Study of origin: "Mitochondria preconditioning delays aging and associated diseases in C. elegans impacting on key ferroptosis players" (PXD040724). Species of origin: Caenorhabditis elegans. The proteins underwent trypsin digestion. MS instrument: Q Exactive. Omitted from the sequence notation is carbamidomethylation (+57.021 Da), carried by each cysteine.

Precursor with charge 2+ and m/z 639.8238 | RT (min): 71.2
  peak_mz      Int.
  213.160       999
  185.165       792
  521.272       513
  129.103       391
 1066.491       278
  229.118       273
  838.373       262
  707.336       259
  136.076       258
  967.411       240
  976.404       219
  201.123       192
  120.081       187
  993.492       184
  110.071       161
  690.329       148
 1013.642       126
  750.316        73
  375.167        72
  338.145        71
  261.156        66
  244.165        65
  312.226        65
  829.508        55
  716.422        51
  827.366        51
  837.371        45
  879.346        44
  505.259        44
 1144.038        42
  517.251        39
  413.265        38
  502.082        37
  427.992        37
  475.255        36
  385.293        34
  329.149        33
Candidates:
  VLVEMGEPYNK (confidence 0.99)
Modifications: none; Calculated mass: 1277.6326 Da; Cleavages seen: 6 of 10; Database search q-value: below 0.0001; Protein: alanine transaminase (C32F10.8, O01685); Observed mass: 1277.633 Da; Residues whose order the peaks leave open: V1-L2, G6-E7, P8-Y9, N10-K11
Peak annotations:
mz,ion
261.156,y_2+ +NK
521.272,y_4+ +PY
707.336,y_6+ +GE
838.373,y_7+ +M
967.411,y_8+ +E
1066.491,y_9+ +V
213.160,b_2+ +VL
312.226,b_3+ +V
129.103,y_1-H2O+
185.165,a_2+
201.123,VE-CO internal
229.118,VE internal
375.167,PYN internal
136.076,Y immonium